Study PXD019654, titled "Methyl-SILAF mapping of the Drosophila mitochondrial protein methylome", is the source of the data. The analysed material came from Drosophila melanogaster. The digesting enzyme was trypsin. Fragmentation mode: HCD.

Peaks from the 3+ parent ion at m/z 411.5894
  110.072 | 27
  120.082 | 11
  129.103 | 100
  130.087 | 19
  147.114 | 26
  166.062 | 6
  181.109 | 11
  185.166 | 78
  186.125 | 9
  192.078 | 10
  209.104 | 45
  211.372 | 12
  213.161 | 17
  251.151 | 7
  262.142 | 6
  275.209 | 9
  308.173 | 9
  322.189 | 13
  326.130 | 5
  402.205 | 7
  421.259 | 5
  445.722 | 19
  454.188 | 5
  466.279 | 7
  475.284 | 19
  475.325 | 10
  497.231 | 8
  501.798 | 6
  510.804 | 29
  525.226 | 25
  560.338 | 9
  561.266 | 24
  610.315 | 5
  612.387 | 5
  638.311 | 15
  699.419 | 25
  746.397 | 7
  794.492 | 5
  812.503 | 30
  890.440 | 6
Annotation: 147.114 y1; 275.209 y2; 475.325 y4; 612.387 y5; 699.419 y6; 812.503 y7; 475.284 y8^2; 510.804 y9^2; 560.338 y10^2; 213.161 b2; 421.259 b4; 129.103 y1-H2O; 130.087 y1-NH3; 794.492 y7-H2O; 466.279 y8-H2O^2; 501.798 y9-H2O^2; 185.166 a2; 181.109 int AH-CO; 209.104 int AH; 251.151 int HL; 308.173 int VAH; 322.189 int AHL; 110.072 immonium H
What it could be:
#1 LVAHLSHSLKK (confidence 0.99)
Mods: none
Monoisotopic mass: 1231.7401 Da
Precursor mass error: +5.1 ppm
Explained intensity: 74%
Bond coverage: 9 of 10
Organism: Drosophila melanogaster
Observed mass: 1231.746 Da
Residues the ladder does not order: S8-L9
Likely co-fragmented peptide: MGHAGAIISGGKGGANDK, charge 4, m/z 410.96; its peaks: 262.142 y2; 326.130 b3; 454.188 b5; 525.226 b6; 561.266 y6; 638.311 b7; 890.440 y10